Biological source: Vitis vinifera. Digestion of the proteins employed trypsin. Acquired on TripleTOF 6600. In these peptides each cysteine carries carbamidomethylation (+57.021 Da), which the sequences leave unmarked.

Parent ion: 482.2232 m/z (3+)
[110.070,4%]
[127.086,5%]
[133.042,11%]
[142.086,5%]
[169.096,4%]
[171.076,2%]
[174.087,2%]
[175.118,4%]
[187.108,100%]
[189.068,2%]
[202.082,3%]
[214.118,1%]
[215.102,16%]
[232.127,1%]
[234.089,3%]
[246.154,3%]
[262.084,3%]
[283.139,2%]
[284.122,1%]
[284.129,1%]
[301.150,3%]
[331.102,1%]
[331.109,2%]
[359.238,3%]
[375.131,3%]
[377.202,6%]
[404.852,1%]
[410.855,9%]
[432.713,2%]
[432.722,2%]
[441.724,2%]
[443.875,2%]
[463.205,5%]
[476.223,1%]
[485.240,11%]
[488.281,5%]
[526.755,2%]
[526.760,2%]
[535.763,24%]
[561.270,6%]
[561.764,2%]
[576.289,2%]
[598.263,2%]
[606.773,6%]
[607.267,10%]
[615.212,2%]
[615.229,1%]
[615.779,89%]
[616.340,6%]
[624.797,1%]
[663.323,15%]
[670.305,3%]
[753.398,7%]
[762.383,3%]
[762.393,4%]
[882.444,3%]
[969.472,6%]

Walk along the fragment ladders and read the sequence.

Converting the precursor at m/z 482.2232 (3+) to neutral mass gives 1443.648 Da.

The y series goes from the C-terminus, and its starting value is water plus a proton (19.018):
y1 175.118: +156.100 = R
y2 246.154: +71.036 = A
y3 359.238: +113.084 = L/I
y4 488.281: +129.043 = E
y5 616.340: +128.059 = Q
y6 753.398: +137.058 = H
y7 882.444: +129.046 = E
y8 969.472: +87.028 = S
Last y -> MH+ (whole peptide): 475.18 = unidentified residues

We read the b series from the N-terminus, starting from a proton (1.007):
b2 215.102: +214.095 = a mass that would fit D + V
b3 375.131: +160.029 = C(+57.02)

The complement of y 969.472 lies 101.06 from b 375.131: T

Sequence with mass gaps: [gap 214.095]CTSEHQELAR. Leu and Ile weigh the same, so both are written L.

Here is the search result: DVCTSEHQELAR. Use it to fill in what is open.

- DV: calculated 214.095, observed 214.095
Its calculated mass is 1443.641 Da, and the precursor gives 1443.648.

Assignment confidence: almost certain
Explained peaks:
mz,ion
175.118,y1
246.154,y2
359.238,y3
488.281,y4
616.340,y5
753.398,y6
377.202,y6 2+
882.444,y7
441.724,y7 2+
969.472,y8
485.240,y8 2+
535.763,y9 2+
615.779,y10 2+
410.855,y10 3+
443.875,y11 3+
215.102,b2
375.131,b3
432.722,y7-H2O 2+
526.760,y9-H2O 2+
606.773,y10-H2O 2+
607.267,y10-NH3 2+
187.108,a2
234.089,int(CT-CO)
262.084,int(CT)
110.070,H immonium
133.042,C(cam) immonium